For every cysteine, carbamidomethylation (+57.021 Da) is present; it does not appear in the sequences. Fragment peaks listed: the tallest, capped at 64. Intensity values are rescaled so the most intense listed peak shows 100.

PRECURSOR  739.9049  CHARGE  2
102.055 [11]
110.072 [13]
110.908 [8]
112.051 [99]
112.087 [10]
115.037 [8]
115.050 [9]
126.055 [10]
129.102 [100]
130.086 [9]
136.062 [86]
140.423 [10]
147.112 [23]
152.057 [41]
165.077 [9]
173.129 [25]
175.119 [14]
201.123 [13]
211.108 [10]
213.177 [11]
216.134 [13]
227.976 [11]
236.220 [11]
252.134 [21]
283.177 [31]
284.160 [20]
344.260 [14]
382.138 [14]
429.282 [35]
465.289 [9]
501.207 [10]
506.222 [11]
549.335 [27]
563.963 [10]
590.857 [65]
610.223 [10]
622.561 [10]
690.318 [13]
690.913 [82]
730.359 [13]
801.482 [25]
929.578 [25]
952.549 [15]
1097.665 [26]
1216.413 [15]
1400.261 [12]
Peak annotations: no ion series assigned
Matches: unassigned
Precursor neutral mass: 1477.795 Da

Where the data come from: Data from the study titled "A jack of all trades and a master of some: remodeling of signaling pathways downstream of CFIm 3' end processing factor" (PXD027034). Source organism: Homo sapiens. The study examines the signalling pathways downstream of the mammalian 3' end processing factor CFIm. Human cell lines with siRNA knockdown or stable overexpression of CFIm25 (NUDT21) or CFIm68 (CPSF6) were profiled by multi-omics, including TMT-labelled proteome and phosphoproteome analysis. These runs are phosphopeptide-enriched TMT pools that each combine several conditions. Sample details: material: cultured cells (cell line). The instrument in this experiment was Q Exactive HF.